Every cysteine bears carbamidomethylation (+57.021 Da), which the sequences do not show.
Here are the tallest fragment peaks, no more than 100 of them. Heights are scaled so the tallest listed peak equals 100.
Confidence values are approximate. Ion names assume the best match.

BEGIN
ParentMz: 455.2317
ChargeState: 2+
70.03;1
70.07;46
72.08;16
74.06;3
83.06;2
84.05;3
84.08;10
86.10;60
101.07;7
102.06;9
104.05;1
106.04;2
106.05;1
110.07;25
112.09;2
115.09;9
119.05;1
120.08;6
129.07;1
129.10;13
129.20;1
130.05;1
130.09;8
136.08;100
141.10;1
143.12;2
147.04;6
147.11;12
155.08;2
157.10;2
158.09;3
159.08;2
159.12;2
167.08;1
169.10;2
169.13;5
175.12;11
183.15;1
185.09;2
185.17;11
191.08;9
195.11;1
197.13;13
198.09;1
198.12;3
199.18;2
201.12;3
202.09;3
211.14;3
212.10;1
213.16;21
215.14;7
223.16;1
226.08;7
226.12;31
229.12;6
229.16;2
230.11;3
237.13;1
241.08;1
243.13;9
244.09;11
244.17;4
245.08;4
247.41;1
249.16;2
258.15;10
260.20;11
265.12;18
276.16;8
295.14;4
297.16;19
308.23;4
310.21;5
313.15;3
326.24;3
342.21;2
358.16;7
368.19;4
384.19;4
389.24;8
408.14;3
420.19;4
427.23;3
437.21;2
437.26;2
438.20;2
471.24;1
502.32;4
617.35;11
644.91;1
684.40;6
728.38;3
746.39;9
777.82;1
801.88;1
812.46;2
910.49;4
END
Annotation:
147.11,y1
276.16,y2
389.24,y3
502.32,y4
617.35,y5
746.39,y6
408.14,b3
129.10,y1-H2O
130.09,y1-NH3
258.15,y2-H2O
728.38,y6-H2O
265.12,a2
342.21,internal-DLL
358.16,internal-EDL
471.24,internal-EDLL
84.05,E-H2O immonium
84.08,K-NH3 immonium
86.10,L/I immonium
102.06,E immonium
136.08,Y immonium
Peptide: YEDLLEK
P(correct): 99%
Other possibilities: none
Elemental formula: C41H64N8O15
Calculated monoisotopic mass: 908.4491 Da
Cleavages seen: 6 of 6
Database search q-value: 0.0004
From protein: Large ribosomal subunit protein uL13 (rplM, A0ABY3Z3T1)
Protein positions: 89-95
Species: Streptomyces rimosus
Neutral mass: 908.449 Da
Order not shown by the fragments: none

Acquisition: This sample is of Streptomyces rimosus subsp. rimosus origin. Conditions of this sample: material: cells. The digestion used trypsin. MS used: Q Exactive HF. Charge deconvolution was applied to those fragments whose charge was readable.